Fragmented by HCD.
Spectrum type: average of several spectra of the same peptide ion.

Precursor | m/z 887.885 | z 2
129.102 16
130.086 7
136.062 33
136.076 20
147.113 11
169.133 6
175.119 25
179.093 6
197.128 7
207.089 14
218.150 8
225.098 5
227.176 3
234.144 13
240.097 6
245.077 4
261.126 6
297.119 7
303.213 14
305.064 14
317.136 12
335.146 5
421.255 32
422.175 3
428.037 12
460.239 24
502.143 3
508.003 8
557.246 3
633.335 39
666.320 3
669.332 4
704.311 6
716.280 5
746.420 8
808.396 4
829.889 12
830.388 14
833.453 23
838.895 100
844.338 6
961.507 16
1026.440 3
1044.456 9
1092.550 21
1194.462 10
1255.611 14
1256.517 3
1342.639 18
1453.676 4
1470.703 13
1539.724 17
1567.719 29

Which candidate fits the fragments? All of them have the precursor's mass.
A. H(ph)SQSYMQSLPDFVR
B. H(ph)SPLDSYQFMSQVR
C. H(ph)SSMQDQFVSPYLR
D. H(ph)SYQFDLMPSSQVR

Answer: A

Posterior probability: 0.99
Peak assignments:
175.119  y1
421.255  y3
633.335  y5
746.420  y6
833.453  y7
961.507  y8
1092.550  y9
1255.611  y10
1342.639  y11
1470.703  y12
305.064  b2
1453.676  y12-17
1539.724  y13-18
502.143  b4-18
838.895  precursor-98^2
136.076  immonium Y